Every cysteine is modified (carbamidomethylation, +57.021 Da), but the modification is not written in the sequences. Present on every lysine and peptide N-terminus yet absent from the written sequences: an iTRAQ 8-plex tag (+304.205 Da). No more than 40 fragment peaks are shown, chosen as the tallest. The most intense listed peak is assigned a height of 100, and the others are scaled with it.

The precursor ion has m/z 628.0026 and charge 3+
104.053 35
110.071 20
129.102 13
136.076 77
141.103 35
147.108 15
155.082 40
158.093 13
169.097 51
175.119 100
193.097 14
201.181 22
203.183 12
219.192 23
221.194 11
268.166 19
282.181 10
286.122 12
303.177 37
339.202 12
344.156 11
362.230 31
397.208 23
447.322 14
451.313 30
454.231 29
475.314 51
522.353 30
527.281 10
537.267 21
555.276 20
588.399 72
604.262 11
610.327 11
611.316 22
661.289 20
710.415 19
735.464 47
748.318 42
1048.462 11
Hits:
1. GILFVGSGVSGGEDGAR (0.99)
Theoretical neutral mass: 1880.9899 Da; Precursor error: -2.1 ppm; Intensity explained: 41%; Cleavages seen: 10 of 16; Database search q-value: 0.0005; Observed mass: 1880.986 Da
Fragment matches: y1 (175.119), y3 (303.177), y6 (604.262), y7 (661.289), y8 (748.318), y12 (1048.462), b1 (362.230), b2 (475.314), b3 (588.399), b4 (735.464), y1-NH3 (158.093), a2 (447.322)

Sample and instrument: organism=Capra hircus. Sample details: strain: Anhui white goat; material: ovary; itraq mix: prepubertal and pubertal ovaries. The protease here was trypsin. The instrument in this experiment was Q Exactive HF.